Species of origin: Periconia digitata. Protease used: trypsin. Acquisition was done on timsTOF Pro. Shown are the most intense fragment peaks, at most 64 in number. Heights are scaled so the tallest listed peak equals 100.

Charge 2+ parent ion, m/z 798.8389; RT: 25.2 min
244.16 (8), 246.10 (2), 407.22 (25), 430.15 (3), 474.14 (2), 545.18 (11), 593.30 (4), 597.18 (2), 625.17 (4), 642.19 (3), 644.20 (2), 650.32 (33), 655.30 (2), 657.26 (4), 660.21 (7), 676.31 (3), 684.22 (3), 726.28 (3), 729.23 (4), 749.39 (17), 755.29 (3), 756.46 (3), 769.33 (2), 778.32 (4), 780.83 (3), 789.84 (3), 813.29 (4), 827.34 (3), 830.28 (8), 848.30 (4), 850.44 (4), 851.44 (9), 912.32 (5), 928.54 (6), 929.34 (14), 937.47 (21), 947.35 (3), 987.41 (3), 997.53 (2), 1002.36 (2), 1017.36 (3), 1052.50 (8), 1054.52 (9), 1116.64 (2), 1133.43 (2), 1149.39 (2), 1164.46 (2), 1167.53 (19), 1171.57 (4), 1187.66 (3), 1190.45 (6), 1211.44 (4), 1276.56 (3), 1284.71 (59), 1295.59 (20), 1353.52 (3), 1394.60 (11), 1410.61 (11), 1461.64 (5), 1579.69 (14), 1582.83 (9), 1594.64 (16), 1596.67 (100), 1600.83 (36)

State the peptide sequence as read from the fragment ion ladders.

The precursor's neutral mass is 1595.663 Da, given m/z 798.8389 and charge 2+.

From the C-terminus, the y series, with water plus one proton (19.018) as its origin:
y? 407.22: +388.20 = an unread stretch
y? 593.30: +186.08 = W
y? 650.32: +57.02 = G
y? 749.39: +99.07 = V
y? 850.44: +101.05 = T
y? 937.47: +87.03 = S
y? 1052.50: +115.03 = D
y? 1167.53: +115.03 = D
y? 1295.59: +128.06 = Q
y? 1410.61: +115.02 = D
From the final y ion to the whole peptide (MH+): 186.06 = a gap that could be W, or A + D, or E + G

b-ion ladder, read starting at the N-terminus, from a single proton (1.007):
b? 430.15: +429.14 = an unread stretch
b? 545.18: +115.03 = D
b? 660.21: +115.03 = D
b? 947.35: +287.14 = a gap that could be M + R, or T + W
b? 1190.45: +243.10 = a gap that could be D + Q, or E + N, or G + W
b? 1353.52: +163.07 = Y
How far from the last b ion to MH+ minus water? 225.14 = a gap that could be K + P

So far the sequence reads {186.06}DQDDSTVGWY{225.14}, with masses in place of the unread parts.

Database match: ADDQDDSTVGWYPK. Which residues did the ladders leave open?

186.06 Da is AD, whose residues add up to 186.064.
225.14 Da is PK, whose residues add up to 225.148.
Calculated mass 1595.674 Da; observed 1595.663 Da.

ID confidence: 99%
Peaks accounted for: y3 (407.22), y4 (593.30), y5 (650.32), y6 (749.39), y7 (850.44), y8 (937.47), y9 (1052.50), y10 (1167.53), y11 (1295.59), y12 (1410.61), b4 (430.15), b5 (545.18), b6 (660.21), b9 (947.35), b11 (1190.45), b12 (1353.52), b6-H2O (642.19), b7-H2O (729.23), b8-H2O (830.28), b9-H2O (929.34), prec-H2O²⁺ (789.84), prec (1596.67)